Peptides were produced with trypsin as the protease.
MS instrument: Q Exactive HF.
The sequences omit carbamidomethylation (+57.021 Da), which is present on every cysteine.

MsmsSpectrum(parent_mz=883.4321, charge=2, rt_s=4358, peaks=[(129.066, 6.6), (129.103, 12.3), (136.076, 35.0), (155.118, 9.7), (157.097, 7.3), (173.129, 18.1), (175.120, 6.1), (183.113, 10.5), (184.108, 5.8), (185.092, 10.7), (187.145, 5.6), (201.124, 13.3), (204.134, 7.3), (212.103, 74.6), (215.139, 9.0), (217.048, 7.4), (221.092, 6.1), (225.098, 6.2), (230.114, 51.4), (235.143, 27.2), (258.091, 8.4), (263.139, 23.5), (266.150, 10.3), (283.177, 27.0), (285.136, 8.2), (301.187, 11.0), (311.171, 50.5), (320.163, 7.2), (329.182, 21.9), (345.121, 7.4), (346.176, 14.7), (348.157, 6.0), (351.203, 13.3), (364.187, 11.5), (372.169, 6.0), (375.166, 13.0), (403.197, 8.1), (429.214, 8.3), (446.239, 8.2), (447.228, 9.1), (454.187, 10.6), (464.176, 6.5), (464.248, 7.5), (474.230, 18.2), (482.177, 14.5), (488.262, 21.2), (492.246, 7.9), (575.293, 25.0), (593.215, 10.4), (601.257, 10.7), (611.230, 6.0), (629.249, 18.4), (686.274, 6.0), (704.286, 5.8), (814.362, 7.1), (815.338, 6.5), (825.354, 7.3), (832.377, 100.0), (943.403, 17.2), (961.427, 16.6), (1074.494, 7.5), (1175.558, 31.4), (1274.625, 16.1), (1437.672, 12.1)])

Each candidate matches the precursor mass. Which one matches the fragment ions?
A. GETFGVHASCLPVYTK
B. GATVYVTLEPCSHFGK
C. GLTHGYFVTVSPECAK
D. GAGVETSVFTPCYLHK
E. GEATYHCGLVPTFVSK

Choice B (GATVYVTLEPCSHFGK).

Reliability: near certain
Ions assigned: b2 129.066; y1-H2O 129.103; immonium Y 136.076; internal TV-CO 173.129; internal TV-H2O 183.113; internal TL-CO 187.145; internal TV 201.124; y2 204.134; b3-H2O 212.103; internal TL 215.139; internal SH 225.098; b3 230.114; internal VY-CO 235.143; internal PC 258.091; internal VY 263.139; internal HF 285.136; a4 301.187; b4-H2O 311.171; b4 329.182; internal PCS 345.121; internal TVY-H2O 346.176; y3 351.203; internal TVY 364.187; internal SHF 372.169; a5 464.248; b5-H2O 474.230; y4 488.262; b5 492.246; y5 575.293; internal PCSHF 629.249; internal PCSHFG 686.274; y7-H2O 814.362; y7 832.377; y8-H2O 943.403; y8 961.427; y10 1175.558; y11 1274.625; y12 1437.672